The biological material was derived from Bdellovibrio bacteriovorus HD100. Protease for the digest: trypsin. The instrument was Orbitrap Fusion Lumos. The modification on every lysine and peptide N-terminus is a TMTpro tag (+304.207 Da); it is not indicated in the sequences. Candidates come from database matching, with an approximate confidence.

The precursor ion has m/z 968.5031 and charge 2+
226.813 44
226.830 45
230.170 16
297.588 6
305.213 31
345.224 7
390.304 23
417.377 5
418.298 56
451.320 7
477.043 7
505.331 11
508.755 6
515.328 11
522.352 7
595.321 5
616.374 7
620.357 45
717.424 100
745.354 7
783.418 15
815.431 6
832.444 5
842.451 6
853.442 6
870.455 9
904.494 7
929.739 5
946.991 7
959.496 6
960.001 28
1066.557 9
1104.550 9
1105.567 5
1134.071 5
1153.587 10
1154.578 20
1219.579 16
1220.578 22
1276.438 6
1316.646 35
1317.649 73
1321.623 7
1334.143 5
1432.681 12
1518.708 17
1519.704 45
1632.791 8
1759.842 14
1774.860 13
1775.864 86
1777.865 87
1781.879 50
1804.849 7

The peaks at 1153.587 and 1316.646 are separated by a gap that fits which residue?
The residue matching the gap of 163.059 is tyrosine (Y), residue mass 163.063.

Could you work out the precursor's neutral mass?
Evaluating 2 × (m/z − 1.00728) gives 1934.992 Da.

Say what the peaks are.
305.213 (tag ion), 345.224 (y3), 390.304 (a1), 418.298 (b1), 505.331 (b2), 515.328 (y5), 616.374 (y6), 620.357 (b3), 717.424 (y7), 783.418 (b4), 815.431 (y8-NH3), 832.444 (y8), 842.451 (a5), 870.455 (b5), 959.496 (p-H2O^2), 960.001 (p-NH3^2), 1066.557 (y10), 1104.550 (b7), 1153.587 (y11), 1219.579 (b8), 1220.578 (b8 13C), 1316.646 (y12), 1518.708 (y14)

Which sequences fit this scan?
ISDYSYADTTGLGIR 99%

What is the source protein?
Uncharacterized protein (Bd2483, Q6MKC1), residues 139 to 153.

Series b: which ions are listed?
b1, b2, b3, b4, b5, b7 and b8.

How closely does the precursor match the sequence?
Calc. m/z 968.5028, error +0.3 ppm.